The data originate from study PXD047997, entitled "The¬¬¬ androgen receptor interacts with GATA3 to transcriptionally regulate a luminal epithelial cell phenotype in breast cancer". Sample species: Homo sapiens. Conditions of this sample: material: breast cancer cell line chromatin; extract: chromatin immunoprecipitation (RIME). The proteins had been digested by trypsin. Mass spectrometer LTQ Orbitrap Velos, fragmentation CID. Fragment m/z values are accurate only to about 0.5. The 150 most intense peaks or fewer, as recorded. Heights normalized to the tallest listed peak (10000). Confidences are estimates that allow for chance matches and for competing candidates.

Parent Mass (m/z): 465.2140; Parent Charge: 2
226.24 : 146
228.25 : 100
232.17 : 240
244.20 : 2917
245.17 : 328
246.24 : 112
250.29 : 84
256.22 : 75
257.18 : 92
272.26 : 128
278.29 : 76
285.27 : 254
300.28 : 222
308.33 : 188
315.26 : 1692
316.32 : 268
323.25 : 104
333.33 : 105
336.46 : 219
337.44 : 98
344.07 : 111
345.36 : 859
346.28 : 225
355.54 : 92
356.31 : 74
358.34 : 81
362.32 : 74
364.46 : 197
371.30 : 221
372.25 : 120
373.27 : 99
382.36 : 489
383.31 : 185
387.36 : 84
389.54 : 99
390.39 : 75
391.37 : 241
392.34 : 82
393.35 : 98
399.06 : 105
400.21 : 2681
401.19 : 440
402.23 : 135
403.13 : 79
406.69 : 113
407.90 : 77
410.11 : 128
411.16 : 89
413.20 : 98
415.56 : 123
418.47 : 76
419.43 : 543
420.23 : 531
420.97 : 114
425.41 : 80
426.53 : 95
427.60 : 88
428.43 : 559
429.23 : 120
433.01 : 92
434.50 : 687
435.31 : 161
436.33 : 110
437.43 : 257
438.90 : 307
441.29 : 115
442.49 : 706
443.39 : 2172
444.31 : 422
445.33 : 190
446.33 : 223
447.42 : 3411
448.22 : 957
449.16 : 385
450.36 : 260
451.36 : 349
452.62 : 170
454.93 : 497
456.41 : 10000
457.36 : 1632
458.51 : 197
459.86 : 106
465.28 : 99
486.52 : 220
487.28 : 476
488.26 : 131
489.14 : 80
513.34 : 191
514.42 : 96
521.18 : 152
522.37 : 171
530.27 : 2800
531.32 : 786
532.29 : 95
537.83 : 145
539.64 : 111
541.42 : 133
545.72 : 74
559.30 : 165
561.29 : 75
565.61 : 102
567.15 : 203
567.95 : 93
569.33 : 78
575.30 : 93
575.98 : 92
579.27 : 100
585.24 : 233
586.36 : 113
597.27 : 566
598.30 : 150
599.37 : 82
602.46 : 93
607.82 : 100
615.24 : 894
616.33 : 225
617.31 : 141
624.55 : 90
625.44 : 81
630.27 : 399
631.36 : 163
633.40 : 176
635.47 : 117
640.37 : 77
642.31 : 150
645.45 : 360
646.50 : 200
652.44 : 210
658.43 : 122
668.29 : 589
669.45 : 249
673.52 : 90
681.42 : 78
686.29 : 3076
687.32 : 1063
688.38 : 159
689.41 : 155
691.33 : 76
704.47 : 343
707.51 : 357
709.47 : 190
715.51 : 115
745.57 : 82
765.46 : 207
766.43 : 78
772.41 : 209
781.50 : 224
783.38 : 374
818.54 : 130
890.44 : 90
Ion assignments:
y2 +PQ: 244.20
y5 +DPE: 585.24
b4: 345.36
b7 +DPE: 686.29
b8 +P: 783.38
b7-H2O: 668.29
b8-H2O: 765.46
p-H2O++: 456.41
y5 isotope: 586.36
b7-H2O isotope: 669.45
b7 isotope: 687.32
b8-H2O isotope: 766.43
Shortlist:
* SSAVDPEPQ (prob. 0.95)
PTMs: none
Chemical formula: C38H60N10O17
Theoretical neutral mass: 928.4138 Da
Precursor mass error: -0.4 ppm
Intensity explained: 33%
Protein's organism: Homo sapiens
Specificity: one end was not made by the enzyme